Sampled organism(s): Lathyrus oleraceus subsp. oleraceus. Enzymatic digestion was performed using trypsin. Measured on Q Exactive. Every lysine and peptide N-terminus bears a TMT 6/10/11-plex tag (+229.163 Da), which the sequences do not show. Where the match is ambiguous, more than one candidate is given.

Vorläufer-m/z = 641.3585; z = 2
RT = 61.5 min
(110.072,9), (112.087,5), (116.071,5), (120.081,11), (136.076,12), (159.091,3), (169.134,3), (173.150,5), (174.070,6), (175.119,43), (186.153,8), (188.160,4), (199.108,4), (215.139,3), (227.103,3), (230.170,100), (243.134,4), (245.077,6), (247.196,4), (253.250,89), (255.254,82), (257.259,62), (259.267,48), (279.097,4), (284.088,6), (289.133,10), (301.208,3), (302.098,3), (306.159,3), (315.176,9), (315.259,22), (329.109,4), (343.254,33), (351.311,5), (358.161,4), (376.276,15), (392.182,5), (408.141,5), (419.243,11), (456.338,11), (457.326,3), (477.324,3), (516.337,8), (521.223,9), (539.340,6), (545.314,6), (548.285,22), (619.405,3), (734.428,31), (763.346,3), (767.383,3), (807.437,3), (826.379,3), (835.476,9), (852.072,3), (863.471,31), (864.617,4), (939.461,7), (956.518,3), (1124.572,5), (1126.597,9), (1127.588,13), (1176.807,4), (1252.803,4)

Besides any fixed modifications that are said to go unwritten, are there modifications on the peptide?
Nope.

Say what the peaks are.
- y1 +R, 175.119
- y2 +M, 306.159
- y3 +I, 419.243
- y4 +E, 548.285
- y6 +YD, 826.379
- y7 +L, 939.461
- b1 +I, 343.254
- b2 +L, 456.338
- b3 +Y, 619.405
- b4 +D, 734.428
- b5 +E, 863.471
- y2-NH3, 289.133
- a1, 315.259
- a5, 835.476
- internal-DEI, 358.161
- internal-LYD, 392.182
- internal-YDE, 408.141
- internal-LYDE, 521.223
- Imm-R-NH3, 112.087
- Imm-Y, 136.076
- whole tag, 230.170

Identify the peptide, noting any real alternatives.
ILYDEIMR - 99%

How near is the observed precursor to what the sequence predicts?
Referenced to the computed m/z of 641.3574, the error is +1.8 ppm.

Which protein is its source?
transketolase (KIW84_066448, A0A9D4WI64, Pisum sativum), residues 111 to 118.

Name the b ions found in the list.
b1, b2, b3, b4 and b5.

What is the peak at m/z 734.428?
That peak, m/z 734.428, is b4: the first 4 residues (ILYD), charge 1+.